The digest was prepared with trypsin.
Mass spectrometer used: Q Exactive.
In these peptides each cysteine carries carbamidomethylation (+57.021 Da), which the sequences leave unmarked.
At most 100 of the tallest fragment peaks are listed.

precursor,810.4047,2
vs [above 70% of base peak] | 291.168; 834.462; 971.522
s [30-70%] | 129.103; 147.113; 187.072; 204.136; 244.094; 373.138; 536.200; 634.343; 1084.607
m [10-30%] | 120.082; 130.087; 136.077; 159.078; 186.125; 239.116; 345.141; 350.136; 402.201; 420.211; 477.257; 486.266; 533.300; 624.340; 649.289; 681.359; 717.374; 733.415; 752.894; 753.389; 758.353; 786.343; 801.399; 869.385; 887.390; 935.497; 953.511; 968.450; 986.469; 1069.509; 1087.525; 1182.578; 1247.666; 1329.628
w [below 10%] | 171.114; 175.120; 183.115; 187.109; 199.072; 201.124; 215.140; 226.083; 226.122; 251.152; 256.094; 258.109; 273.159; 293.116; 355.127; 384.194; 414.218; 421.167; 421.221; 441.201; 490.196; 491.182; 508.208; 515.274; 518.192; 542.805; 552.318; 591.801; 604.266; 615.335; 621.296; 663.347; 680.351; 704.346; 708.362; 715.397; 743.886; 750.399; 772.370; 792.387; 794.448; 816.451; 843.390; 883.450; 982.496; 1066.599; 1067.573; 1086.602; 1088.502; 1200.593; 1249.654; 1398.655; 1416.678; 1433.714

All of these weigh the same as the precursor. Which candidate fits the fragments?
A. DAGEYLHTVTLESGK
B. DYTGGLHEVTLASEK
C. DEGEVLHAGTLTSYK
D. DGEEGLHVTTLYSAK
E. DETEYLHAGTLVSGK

Choice A, DAGEYLHTVTLESGK.

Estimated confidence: firm
Peak identities:
971.522	y9
291.168	y3
834.462	y8
187.072	b2
373.138	b4
129.103	y1-18
634.343	y6
147.113	y1
204.136	y2
244.094	b3
1084.607	y10
536.200	b5
420.211	y4
786.343	b7
733.415	y7
486.266	y9^2
801.399	p-18^2
136.077	immonium Y
717.374	y13^2
130.087	y1-17
159.078	a2
350.136	internal GEY
887.390	b8
533.300	y5
1329.628	b12
953.511	y9-18
1069.509	b10-18
1247.666	y11
402.201	y4-18
624.340	y11^2
758.353	a7
968.450	b9-18
986.469	b9
649.289	b6
477.257	y9-18^2
345.141	a4
1087.525	b10
753.389	y14^2 isotope
752.894	y14^2
186.125	y2-18
1182.578	b11-18
869.385	b8-18
239.116	internal HT
355.127	b4-18
816.451	y8-18
508.208	a5
1416.678	b13
621.296	a6
1200.593	b11
258.109	internal AGE
201.124	internal TV
251.152	internal LH
1433.714	y13
215.140	internal TL
187.109	y2-17
293.116	internal EY
708.362	y13-18^2
1067.573	y10-17
542.805	y10^2
743.886	y14-18^2
414.218	internal YLH
1398.655	b13-18
183.115	internal TV-18
226.083	b3-18
273.159	y3-18
715.397	y7-18
518.192	b5-18
1066.599	y10-18
515.274	y5-18
615.335	y11-18^2
680.351	y12-17^2
591.801	b11-18^2